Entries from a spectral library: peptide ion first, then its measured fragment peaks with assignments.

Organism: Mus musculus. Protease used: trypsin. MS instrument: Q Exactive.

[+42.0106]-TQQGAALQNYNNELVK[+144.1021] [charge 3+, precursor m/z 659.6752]
101.071 19 immonium Q
110.071 18
120.081 7
126.055 24
129.066 13
133.043 10
136.076 29 immonium Y
143.081 5
145.108 30 cleaved tag
146.092 4
157.134 5
159.091 5
175.119 13
185.128 4
187.107 6
198.087 4
200.103 9 GAA internal
216.182 8
226.083 5
228.182 8
229.092 5
230.077 8
239.114 8
240.098 17
242.150 8
243.109 6
244.177 12
250.118 5
254.113 29 b2-H2O
257.124 17 QGA internal
273.168 15
276.064 6
278.113 5
289.096 5
289.150 5
291.215 100 y1
297.119 8
300.678 4
311.136 5
313.187 5 ALQ internal
322.188 6
328.161 5 QGAA internal
331.211 5
348.236 44
358.135 5 NNE internal
359.205 20
362.251 11
368.156 8
372.236 32
390.283 49 y2
400.183 6 b3
404.124 4
404.298 7
439.193 10 b4-H2O
450.282 8
457.204 25 b4
457.326 4
461.321 25
474.267 12
475.337 5
478.278 9
485.320 36
503.367 33 y3
507.826 8
510.231 6 b5-H2O
528.241 15 b5
558.338 6
575.364 32
587.349 6
599.278 5 b6
600.348 49
614.398 7 y4-H2O
617.374 8
632.410 13 y4
663.398 8
669.369 9
673.367 7
690.391 40
703.411 7
716.310 4
729.429 4 y5-NH3
732.387 5
746.453 11 y5
760.378 15
777.412 8
789.458 14
791.441 5
797.429 9
843.472 7 y6-NH3
860.506 14
888.437 33
904.485 12
960.567 20
975.525 8
996.484 4
1023.560 6 y7
1075.593 5
1137.603 7 y8
1157.671 6
1173.573 6
Estimated confidence: 0.99

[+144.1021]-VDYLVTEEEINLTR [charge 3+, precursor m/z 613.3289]
102.055 8 immonium E
110.071 3
119.049 3
120.081 10
136.076 100 immonium Y
145.109 9 cleaved tag
158.092 2 y1-NH3
159.076 2
159.092 2
170.045 2
175.119 16 y1
183.113 3 VT-H2O internal
187.071 5
188.071 1
193.097 2
197.128 2 LT-H2O internal
200.139 3 IN-CO internal
201.123 2 VT internal
203.103 6 TE-CO internal
212.103 3
213.087 4 TE-H2O internal
215.139 2 LT internal
221.092 2
228.135 4 IN internal
228.183 3
231.098 7 TE internal
241.082 4 EE-H2O internal
244.177 1 b1
246.193 2
259.092 5 EE internal
259.140 3 y2-NH3
276.166 8 y2
277.118 4
283.141 2
291.215 43
301.114 3
301.199 2
305.113 2
318.179 1
331.090 3
356.070 3
357.067 3
357.177 2 EIN internal
359.204 14 b2
360.140 2 TEE internal
386.287 1
388.150 2
389.251 5 y3
402.246 4
404.299 14
406.161 2
409.230 1
414.283 3
419.274 2
486.267 3 y4-NH3
494.148 1
494.273 9 a3
500.247 1
501.236 1
501.315 7
503.294 17 y4
514.261 2
518.342 18
520.263 3
522.149 6
522.268 42 b3
534.301 2
579.170 3
607.358 8 a4
616.378 19 y5
629.372 2
633.292 2
633.350 3
635.353 41 b4
647.385 12
661.343 2
669.370 1
686.391 3
687.380 7
704.406 35
706.421 2 a5
710.331 2
727.410 3 y6-H2O
734.422 13 b5
745.421 15 y6
760.472 2
786.494 4
817.457 9 b6-H2O
835.471 2 b6
856.449 4 y7-H2O
867.473 1
874.463 17 y7
917.533 6
923.532 1
946.499 2 b7-H2O
964.514 2 b7
985.494 3 y8-H2O
1003.507 8 y8
1080.596 13
1104.553 12 y9
Estimated confidence: 0.99

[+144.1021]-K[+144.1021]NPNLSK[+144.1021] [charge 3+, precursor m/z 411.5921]
101.088 8
110.071 14
112.086 4
129.102 4
133.043 6
144.105 4
145.108 58 cleaved tag
158.092 9
163.118 13
167.081 4
173.092 6
173.128 4
175.119 27
183.149 5
184.107 4
188.150 5
195.076 4
195.158 28
200.139 7
209.156 15 b1^2
212.103 10
216.146 4
218.162 4
226.118 4
228.182 26
230.197 5
232.140 5
243.667 5
246.157 12
246.192 6
252.181 19
259.152 9
266.178 18 b2^2
273.205 4 y1-H2O
274.151 11
282.191 9
282.210 17
287.184 5
291.215 100 y1
296.188 10
300.707 9
301.199 9
306.169 11
307.162 12
309.170 3
314.705 12 b3^2
318.122 8
326.170 4
338.732 5
342.227 4
345.189 4
348.236 9
349.216 9
357.728 11
360.236 9 y2-H2O
362.251 6
370.221 4
371.725 22 b4^2
374.251 5
378.247 61 y2
380.252 10
387.247 6
388.267 4
402.246 4
405.758 4
416.242 5
419.309 20
444.791 17
449.283 6
451.246 27
459.269 5
465.278 5
473.319 4 y3-H2O
480.309 4
485.283 4
491.331 20 y3
501.314 5
528.288 4
531.349 15 b2
534.337 4
544.835 4
549.284 4
563.415 8
564.328 8
588.347 6 y4-NH3
590.382 4
605.374 8 y4
606.304 4
615.397 9
660.388 4
676.409 5
677.337 9
677.406 17
678.323 6
678.375 16
679.409 7
702.427 7 y5
744.475 9
942.556 4 b6
944.563 4
Estimated confidence: 0.99

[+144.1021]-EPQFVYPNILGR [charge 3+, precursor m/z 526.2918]
101.071 6 immonium Q
102.055 8 immonium E
104.053 6
110.071 27
120.081 74 immonium F
130.065 7
133.043 7
136.076 100 immonium Y
136.082 5
145.108 30 cleaved tag
158.092 14 y1-NH3
159.092 19
163.119 6
170.060 6
171.113 4
171.149 24
175.119 43 y1
183.149 8
199.144 13
207.113 4
211.144 7
212.103 23
213.087 5
226.118 13
228.052 5
228.182 6
232.140 10 y2
233.129 6
239.114 6
246.156 8 a1
255.145 7
261.123 6
263.139 5
272.172 10
274.151 16 b1
283.163 8
287.183 5
291.214 61
292.177 5
301.200 6
305.161 10
325.187 11 PNI internal
335.205 9 y6^2
344.683 9
345.224 9 y3
365.266 4
373.186 13 PQF internal
381.161 7
384.235 6
388.233 6
390.283 9
402.246 13
404.223 7
404.299 18
405.228 7
428.261 6
444.262 5
445.266 6
455.237 5
458.310 8 y4
459.268 12
472.324 5
473.262 5
491.330 8
497.318 5
498.323 6
499.264 39 b3
500.322 7
515.331 9
550.297 5
572.352 34 y5
574.348 18
590.305 7
591.309 11
592.310 12
618.335 16 a4
620.368 5
622.290 14
622.341 8
628.417 8
629.416 13
646.332 38 b4
667.398 8
669.404 66 y6
685.438 7
687.357 12
688.360 25
689.364 27
716.390 6
725.430 13
735.369 5
736.432 7
745.398 18 b5
778.493 5
806.419 9
832.467 19 y7
851.423 11
852.429 18
906.527 11
946.563 5
Estimated confidence: 0.99